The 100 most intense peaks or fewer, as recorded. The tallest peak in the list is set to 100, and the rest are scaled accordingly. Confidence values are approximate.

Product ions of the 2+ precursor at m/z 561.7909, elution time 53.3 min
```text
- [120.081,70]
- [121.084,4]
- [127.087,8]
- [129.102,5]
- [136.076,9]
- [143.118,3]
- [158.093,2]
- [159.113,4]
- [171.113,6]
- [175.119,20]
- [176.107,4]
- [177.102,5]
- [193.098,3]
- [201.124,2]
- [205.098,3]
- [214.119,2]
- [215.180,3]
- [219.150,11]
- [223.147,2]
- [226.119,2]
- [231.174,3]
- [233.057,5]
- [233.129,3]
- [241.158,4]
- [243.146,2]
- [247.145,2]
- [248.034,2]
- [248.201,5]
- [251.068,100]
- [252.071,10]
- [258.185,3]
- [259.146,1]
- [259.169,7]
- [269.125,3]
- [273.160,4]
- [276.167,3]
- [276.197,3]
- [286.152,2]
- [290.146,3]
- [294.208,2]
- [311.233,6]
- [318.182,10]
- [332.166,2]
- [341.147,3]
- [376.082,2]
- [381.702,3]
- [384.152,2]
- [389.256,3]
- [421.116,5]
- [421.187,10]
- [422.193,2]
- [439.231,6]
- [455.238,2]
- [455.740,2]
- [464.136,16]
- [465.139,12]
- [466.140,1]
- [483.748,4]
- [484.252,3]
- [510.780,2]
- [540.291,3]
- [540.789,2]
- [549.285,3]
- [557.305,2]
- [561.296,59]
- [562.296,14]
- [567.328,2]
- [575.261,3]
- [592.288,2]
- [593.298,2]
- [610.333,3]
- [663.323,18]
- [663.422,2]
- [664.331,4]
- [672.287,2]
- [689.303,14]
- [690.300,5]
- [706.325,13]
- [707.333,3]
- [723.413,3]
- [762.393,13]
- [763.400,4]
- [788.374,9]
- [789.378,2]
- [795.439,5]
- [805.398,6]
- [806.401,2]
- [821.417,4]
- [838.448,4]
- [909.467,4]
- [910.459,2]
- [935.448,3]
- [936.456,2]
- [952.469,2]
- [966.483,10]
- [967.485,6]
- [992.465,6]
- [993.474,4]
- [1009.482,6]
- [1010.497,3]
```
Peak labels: no ion series assigned
Peptide matches: unknown

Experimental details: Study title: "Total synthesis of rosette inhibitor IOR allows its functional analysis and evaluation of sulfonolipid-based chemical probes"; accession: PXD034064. The protease here was trypsin.